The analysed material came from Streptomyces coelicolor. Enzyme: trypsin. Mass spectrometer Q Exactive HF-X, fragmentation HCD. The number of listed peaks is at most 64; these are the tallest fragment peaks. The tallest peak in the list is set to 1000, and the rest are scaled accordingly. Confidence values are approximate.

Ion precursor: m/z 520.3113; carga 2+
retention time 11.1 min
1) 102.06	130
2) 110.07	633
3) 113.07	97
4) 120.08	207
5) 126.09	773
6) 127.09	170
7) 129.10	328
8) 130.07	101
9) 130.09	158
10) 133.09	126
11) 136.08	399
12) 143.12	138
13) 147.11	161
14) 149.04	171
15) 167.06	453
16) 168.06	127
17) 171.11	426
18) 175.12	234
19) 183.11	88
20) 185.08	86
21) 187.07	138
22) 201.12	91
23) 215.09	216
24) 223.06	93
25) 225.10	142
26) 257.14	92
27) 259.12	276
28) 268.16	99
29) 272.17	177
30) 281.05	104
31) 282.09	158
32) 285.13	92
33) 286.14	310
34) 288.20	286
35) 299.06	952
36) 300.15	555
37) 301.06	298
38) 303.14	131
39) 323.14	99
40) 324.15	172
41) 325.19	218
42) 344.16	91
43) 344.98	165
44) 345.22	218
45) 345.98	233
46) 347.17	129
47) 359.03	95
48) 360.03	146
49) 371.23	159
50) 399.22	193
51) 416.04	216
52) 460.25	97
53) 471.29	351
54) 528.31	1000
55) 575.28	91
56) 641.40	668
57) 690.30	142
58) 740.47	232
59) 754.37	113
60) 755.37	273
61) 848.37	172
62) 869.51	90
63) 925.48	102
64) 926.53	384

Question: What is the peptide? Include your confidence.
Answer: IGEVIGPK[Acetyl]GK 0.99

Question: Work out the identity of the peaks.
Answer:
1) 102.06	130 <imm(E)>
2) 110.07	633 <?>
3) 113.07	97 <?>
4) 120.08	207 <?>
5) 126.09	773 <imm(K(ac)-NH3)>
6) 127.09	170 <?>
7) 129.10	328 <y1-H2O>
8) 130.07	101 <?>
9) 130.09	158 <y1-NH3>
10) 133.09	126 <?>
11) 136.08	399 <?>
12) 143.12	138 <a2>
13) 147.11	161 <y1>
14) 149.04	171 <?>
15) 167.06	453 <?>
16) 168.06	127 <?>
17) 171.11	426 <b2>
18) 175.12	234 <?>
19) 183.11	88 <?>
20) 185.08	86 <?>
21) 187.07	138 <?>
22) 201.12	91 <?>
23) 215.09	216 <?>
24) 223.06	93 <?>
25) 225.10	142 <?>
26) 257.14	92 <?>
27) 259.12	276 <?>
28) 268.16	99 <int IGP>
29) 272.17	177 <?>
30) 281.05	104 <?>
31) 282.09	158 <?>
32) 285.13	92 <?>
33) 286.14	310 <int GEV>
34) 288.20	286 <?>
35) 299.06	952 <?>
36) 300.15	555 <b3>
37) 301.06	298 <?>
38) 303.14	131 <?>
39) 323.14	99 <?>
40) 324.15	172 <?>
41) 325.19	218 <int GPK[Acetyl]>
42) 344.16	91 <?>
43) 344.98	165 <?>
44) 345.22	218 <?>
45) 345.98	233 <?>
46) 347.17	129 <?>
47) 359.03	95 <?>
48) 360.03	146 <?>
49) 371.23	159 <a4>
50) 399.22	193 <b4>
51) 416.04	216 <?>
52) 460.25	97 <?>
53) 471.29	351 <y4>
54) 528.31	1000 <y5>
55) 575.28	91 <?>
56) 641.40	668 <y6>
57) 690.30	142 <?>
58) 740.47	232 <y7>
59) 754.37	113 <?>
60) 755.37	273 <?>
61) 848.37	172 <?>
62) 869.51	90 <y8>
63) 925.48	102 <?>
64) 926.53	384 <y9>

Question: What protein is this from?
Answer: Polyribonucleotide nucleotidyltransferase (pnp, Q8CJQ6), residues 592 to 601.

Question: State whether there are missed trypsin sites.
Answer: Zero missed sites.